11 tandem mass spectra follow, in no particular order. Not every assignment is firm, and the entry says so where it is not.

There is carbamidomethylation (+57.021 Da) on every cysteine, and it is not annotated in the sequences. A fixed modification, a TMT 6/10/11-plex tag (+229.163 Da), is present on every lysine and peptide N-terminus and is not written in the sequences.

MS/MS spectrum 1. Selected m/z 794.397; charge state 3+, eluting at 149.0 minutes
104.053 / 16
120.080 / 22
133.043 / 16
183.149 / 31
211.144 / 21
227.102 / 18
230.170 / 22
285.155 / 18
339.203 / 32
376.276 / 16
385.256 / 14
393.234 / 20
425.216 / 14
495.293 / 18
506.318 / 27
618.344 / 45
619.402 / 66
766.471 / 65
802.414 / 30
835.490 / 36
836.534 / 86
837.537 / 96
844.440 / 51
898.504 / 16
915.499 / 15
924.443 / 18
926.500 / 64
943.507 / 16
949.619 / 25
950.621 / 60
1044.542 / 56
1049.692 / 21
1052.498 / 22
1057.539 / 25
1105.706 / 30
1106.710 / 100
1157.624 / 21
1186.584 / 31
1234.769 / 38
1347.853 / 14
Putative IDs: {"GSPFPEVAESVQQELESYR": 0.90}
What each peak is:
y3: 425.216
y7: 924.443
y8: 1052.498
b4: 618.344
b6: 844.440
b7: 943.507
F immonium: 120.080
intact tag: 230.170

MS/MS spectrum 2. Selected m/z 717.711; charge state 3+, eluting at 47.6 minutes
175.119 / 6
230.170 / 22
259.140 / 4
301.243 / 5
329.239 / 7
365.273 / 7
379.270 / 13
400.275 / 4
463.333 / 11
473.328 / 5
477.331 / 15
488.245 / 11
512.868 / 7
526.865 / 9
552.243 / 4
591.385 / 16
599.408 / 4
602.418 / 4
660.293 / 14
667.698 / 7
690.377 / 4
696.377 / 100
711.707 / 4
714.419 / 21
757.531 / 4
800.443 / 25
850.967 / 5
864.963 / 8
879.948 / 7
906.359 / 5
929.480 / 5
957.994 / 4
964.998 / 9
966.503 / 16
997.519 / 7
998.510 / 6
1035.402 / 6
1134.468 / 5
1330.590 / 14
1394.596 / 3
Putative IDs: {"VAKPVVEMDGDEM(+15.99)TR": 0.99}
What each peak is:
y1: 175.119
y4: 552.243
y12: 1394.596
b1: 329.239
b2: 400.275
b3: 757.531
b3²⁺: 379.270
b5²⁺: 477.331
b6²⁺: 526.865
b7²⁺: 591.385
b9²⁺: 714.419
b11²⁺: 800.443
b12²⁺: 864.963
y2-NH3: 259.140
y4-CH4SO: 488.245
y6-CH4SO: 660.293
y8-CH4SO: 906.359
y9-CH4SO: 1035.402
y10-CH4SO: 1134.468
y12-CH4SO: 1330.590
b13-H2O²⁺: 929.480
a1: 301.243
prec-CH4SO³⁺: 696.377
prec-H2O³⁺: 711.707
intact tag: 230.170

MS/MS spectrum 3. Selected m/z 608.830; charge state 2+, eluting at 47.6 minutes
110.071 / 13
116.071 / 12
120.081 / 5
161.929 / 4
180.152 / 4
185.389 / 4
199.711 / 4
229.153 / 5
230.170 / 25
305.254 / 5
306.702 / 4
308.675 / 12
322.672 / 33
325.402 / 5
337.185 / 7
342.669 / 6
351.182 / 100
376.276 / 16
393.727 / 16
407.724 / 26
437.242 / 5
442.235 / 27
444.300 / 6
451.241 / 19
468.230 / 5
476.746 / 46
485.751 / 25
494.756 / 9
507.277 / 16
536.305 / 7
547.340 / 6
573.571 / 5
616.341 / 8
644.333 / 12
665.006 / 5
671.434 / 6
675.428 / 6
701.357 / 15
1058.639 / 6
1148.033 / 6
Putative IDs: {"YNHGLSSLP": 0.99}
What each peak is:
y1: 116.071
y2: 229.153
b2: 507.277
b3: 644.333
b4: 701.357
b4²⁺: 351.182
b5²⁺: 407.724
b6²⁺: 451.241
b7²⁺: 494.756
b4-NH3²⁺: 342.669
b6-H2O²⁺: 442.235
b7-H2O²⁺: 485.751
a3: 616.341
H immonium: 110.071
intact tag: 230.170

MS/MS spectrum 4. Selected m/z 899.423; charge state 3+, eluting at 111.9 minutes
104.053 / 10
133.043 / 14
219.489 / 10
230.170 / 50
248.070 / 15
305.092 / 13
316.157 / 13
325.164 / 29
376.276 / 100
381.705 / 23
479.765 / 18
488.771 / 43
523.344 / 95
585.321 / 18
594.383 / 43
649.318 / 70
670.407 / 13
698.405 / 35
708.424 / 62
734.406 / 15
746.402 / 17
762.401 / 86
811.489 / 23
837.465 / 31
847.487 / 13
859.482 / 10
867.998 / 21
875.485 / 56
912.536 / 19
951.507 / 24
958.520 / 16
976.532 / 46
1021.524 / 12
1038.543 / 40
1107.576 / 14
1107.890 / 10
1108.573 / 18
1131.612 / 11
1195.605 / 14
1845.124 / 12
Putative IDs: {"GM(+15.99)SQLITMSCGSCSNENAFK": 0.99}
What each peak is:
y1: 376.276
y2: 523.344
y3: 594.383
y4: 708.424
y5: 837.465
y6: 951.507
y7: 1038.543
b4: 649.318
b5: 762.401
b6: 875.485
b7: 976.532
b8: 1107.576
y7-NH3: 1021.524
b4-CH4SO: 585.321
b5-CH4SO: 698.405
b6-CH4SO: 811.489
b7-CH4SO: 912.536
b7-H2O: 958.520
a5: 734.406
a6: 847.487
SC internal: 248.070
SCG internal: 305.092
M immonium: 104.053
C(cam) immonium: 133.043
intact tag: 230.170
b8 13C: 1108.573

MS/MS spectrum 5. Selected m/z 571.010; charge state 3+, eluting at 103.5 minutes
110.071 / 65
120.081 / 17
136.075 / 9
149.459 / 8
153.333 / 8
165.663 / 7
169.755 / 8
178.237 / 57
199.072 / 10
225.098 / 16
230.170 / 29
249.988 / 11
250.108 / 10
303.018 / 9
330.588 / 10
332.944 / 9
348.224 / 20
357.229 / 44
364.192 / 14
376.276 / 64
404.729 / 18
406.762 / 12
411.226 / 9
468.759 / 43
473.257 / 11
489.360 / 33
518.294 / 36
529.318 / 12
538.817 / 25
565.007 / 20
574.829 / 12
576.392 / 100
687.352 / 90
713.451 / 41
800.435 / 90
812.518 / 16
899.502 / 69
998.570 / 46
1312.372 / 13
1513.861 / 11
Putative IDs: {"NEVDLVVHSLK": 0.99}
What each peak is:
y1: 376.276
y2: 489.360
y3: 576.392
y4: 713.451
y4²⁺: 357.229
y5: 812.518
y5²⁺: 406.762
b2: 473.257
b4: 687.352
b5: 800.435
b6: 899.502
b7: 998.570
y4-H2O²⁺: 348.224
prec-H2O³⁺: 565.007
HS internal: 225.098
H immonium: 110.071
intact tag: 230.170

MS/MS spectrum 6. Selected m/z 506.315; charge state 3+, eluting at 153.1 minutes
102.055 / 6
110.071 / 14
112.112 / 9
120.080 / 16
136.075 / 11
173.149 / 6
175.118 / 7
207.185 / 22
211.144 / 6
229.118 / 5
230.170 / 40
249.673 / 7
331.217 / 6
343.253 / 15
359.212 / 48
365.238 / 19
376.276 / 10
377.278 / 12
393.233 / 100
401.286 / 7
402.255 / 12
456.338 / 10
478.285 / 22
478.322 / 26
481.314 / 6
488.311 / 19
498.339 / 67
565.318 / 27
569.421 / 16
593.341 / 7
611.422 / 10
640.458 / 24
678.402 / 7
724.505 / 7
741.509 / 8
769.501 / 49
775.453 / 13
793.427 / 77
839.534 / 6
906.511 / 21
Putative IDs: {"TAYLDLLPLIR": 0.99}
What each peak is:
y1: 175.118
y3: 401.286
y4: 498.339
y4²⁺: 249.673
y5: 611.422
y6: 724.505
y7: 839.534
b1: 331.217
b2: 402.255
b3: 565.318
b4: 678.402
b5: 793.427
b6: 906.511
y4-NH3: 481.314
Y immonium: 136.075
intact tag: 230.170

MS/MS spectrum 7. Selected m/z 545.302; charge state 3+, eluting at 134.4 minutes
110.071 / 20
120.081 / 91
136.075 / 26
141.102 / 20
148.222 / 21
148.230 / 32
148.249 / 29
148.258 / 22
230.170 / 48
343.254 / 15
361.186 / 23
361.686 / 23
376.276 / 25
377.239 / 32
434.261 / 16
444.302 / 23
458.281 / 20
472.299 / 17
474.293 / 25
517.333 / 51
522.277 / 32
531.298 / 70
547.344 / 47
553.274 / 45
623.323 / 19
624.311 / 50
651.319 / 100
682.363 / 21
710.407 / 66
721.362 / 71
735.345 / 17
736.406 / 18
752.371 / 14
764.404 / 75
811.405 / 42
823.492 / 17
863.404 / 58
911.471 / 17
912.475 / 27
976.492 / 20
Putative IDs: {"FGLYIEEALHGR": 0.99}
What each peak is:
y6: 682.363
y7: 811.405
b1: 377.239
b2: 434.261
b3: 547.344
b4: 710.407
b5: 823.492
H immonium: 110.071
F immonium: 120.081
Y immonium: 136.075
intact tag: 230.170

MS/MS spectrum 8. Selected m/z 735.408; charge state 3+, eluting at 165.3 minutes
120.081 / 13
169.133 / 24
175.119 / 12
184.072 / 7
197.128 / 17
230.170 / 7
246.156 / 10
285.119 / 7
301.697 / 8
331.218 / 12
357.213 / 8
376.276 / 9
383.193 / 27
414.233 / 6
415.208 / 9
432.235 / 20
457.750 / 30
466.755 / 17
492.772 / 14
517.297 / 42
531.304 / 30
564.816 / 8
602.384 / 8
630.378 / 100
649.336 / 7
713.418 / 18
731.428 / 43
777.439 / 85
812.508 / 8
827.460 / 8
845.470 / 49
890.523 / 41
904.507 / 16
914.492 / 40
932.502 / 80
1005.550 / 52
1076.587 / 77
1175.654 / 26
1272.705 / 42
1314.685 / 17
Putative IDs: {"TWITNSPVADLFVVWAR": 0.99}
What each peak is:
y1: 175.119
y2: 246.156
y3: 432.235
y4: 531.304
y6: 777.439
y7: 890.523
y8: 1005.550
y9: 1076.587
y10: 1175.654
y11: 1272.705
b1: 331.218
b2: 517.297
b3: 630.378
b4: 731.428
b5: 845.470
b6: 932.502
b10: 1314.685
y3-NH3: 415.208
b4-H2O: 713.418
b5-H2O: 827.460
b6-H2O: 914.492
a3: 602.384
a6: 904.507
PV-CO internal: 169.133
PV internal: 197.128
PVAD internal: 383.193
F immonium: 120.081
intact tag: 230.170

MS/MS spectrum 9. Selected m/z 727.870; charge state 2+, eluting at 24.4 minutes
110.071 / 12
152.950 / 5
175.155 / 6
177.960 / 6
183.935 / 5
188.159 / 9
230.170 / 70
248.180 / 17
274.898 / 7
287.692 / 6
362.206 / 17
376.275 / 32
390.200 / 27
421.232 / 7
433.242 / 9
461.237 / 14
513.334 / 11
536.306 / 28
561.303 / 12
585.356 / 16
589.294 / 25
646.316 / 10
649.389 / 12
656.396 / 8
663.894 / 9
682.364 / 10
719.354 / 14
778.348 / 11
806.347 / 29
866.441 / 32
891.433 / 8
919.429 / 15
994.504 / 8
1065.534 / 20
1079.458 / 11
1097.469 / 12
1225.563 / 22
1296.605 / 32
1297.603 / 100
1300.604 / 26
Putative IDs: {"CAQGCICK": 0.99}
What each peak is:
y1: 376.275
y2: 536.306
y3: 649.389
y5: 866.441
y6: 994.504
y7: 1065.534
b1: 390.200
b2: 461.237
b3: 589.294
b4: 646.316
b5: 806.347
b6: 919.429
b7: 1079.458
a1: 362.206
a2: 433.242
a3: 561.303
a5: 778.348
a6: 891.433
prec-NH3²⁺: 719.354
intact tag: 230.170

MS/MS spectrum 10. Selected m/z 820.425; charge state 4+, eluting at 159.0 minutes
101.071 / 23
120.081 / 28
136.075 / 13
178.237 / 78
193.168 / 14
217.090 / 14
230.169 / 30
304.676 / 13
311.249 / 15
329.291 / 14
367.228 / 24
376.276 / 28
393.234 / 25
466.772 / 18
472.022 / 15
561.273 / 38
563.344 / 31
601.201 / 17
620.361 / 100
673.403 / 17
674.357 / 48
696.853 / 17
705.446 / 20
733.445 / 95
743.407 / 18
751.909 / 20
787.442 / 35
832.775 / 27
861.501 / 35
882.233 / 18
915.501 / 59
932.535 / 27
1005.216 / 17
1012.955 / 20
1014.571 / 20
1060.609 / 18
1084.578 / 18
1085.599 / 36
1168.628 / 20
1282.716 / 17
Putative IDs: {"YVAGIQAQGGTNINDAMLM(+15.99)AVQLLSNANR": 0.55, "YVAGIQAQGGTNINDAM(+15.99)LMAVQLLSNANR": 0.35}
These differ only in where the modification sits.
What each peak is (best match):
y5: 561.273
y6: 674.357
y7: 787.442
y8: 915.501
y9: 1014.571
y10: 1085.599
b1: 393.234
b3: 563.344
b4: 620.361
b5: 733.445
b6: 861.501
b7: 932.535
b8: 1060.609
a5: 705.446
Q immonium: 101.071
Y immonium: 136.075
intact tag: 230.169

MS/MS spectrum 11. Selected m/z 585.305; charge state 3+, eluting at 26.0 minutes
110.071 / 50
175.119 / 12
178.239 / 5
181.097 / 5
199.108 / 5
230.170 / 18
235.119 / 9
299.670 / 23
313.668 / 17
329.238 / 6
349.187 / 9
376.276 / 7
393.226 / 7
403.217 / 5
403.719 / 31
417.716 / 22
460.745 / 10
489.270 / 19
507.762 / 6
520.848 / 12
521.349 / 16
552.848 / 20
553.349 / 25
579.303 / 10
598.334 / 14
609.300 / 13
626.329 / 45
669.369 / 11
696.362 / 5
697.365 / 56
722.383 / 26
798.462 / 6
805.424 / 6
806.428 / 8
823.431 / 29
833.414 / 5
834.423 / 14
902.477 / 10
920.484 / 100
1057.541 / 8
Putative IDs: {"VCHAHPTLSEAFR": 0.99}
What each peak is:
y1: 175.119
y3: 393.226
y5: 609.300
y6: 722.383
y7: 823.431
y8: 920.484
y8²⁺: 460.745
y9: 1057.541
b1: 329.238
b2: 489.270
b3: 626.329
b3²⁺: 313.668
b4: 697.365
b4²⁺: 349.187
b5: 834.423
b5²⁺: 417.716
y7-H2O: 805.424
y7-H2O²⁺: 403.217
y8-H2O: 902.477
b7-H2O²⁺: 507.762
a3: 598.334
a4: 669.369
a5: 806.428
prec-H2O³⁺: 579.303
PT-H2O internal: 181.097
PT internal: 199.108
HP internal: 235.119
H immonium: 110.071
intact tag: 230.170

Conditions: Origin (species): Felis catus. Experimental condition: material: kidney medulla. Protease for the digest: trypsin. These spectra were measured on Orbitrap Fusion Lumos.